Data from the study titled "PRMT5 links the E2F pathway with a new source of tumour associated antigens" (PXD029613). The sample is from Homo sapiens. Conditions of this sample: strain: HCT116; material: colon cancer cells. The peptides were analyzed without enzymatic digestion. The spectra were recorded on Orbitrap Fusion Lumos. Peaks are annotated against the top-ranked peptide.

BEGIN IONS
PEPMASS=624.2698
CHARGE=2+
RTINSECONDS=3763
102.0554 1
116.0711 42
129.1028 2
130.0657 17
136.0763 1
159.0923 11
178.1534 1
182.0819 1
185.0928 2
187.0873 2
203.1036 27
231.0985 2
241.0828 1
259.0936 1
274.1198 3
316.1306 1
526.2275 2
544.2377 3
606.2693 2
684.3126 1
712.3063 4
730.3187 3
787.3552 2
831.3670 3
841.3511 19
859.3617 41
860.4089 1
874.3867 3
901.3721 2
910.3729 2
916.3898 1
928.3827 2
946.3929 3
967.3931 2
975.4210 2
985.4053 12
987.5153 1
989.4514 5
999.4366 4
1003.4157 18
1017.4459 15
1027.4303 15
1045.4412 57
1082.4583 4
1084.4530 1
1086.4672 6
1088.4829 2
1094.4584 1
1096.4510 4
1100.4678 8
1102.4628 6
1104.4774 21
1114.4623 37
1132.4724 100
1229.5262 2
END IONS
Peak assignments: a1 (102.0554) | y1 (116.0711) | imm. W (159.0923) | y2-H2O (185.0928) | y2 (203.1036) | a2 (231.0985) | b2-H2O (241.0828) | b2 (259.0936) | int(WS) (274.1198) | int(WE) (316.1306) | b4-H2O (526.2275) | b4 (544.2377) | b5-H2O (712.3063) | b5 (730.3187) | a6 (831.3670) | b6-H2O (841.3511) | b6 (859.3617) | y6 (860.4089) | y7 (989.4514) | a7 (1017.4459) | b7-H2O (1027.4303) | b7 (1045.4412) | a8 (1104.4774) | b8-H2O (1114.4623) | b8 (1132.4724)
Likeliest peptide: EEERWEWSP (near certain, 99%)
Chemical formula: C56H74N14O19
Error: -0.3 ppm
Precursor neutral mass: 1246.525 Da
Order taken from the database: none